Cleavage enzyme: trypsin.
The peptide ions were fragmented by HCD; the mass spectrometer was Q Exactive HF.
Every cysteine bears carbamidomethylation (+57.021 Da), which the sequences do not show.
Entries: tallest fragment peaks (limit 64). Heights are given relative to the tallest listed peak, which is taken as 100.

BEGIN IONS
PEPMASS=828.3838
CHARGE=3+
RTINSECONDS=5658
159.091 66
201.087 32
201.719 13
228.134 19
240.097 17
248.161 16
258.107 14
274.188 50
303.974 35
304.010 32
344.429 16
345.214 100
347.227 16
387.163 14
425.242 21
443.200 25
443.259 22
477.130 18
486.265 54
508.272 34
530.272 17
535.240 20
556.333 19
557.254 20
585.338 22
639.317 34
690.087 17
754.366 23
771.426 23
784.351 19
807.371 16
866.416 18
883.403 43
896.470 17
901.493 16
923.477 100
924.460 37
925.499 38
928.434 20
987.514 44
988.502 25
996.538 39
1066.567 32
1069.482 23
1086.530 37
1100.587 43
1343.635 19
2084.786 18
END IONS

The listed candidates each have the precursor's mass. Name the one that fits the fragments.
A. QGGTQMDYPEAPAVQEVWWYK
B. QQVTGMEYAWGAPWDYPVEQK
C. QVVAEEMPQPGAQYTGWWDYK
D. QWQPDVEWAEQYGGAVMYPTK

It's D: QWQPDVEWAEQYGGAVMYPTK. Per candidate, the matched b and y ions number 0 for A, 0 for B, 1 for C and 11 for D.

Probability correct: 99%
Assignments:
y2	248.16
y3	345.21
y4	508.27
y5	639.32
y9	923.48
y10	1086.53
y12	1343.64
b3	443.20
b6	754.37
b7	883.40
b8	1069.48
GAV internal	228.13
Imm-W	159.09
Further peaks fit a co-eluting peptide: LISEILSESVVPDVR [z=2] - y2 274.19, y4 486.27, b5 556.33, y5 585.34, y9 987.51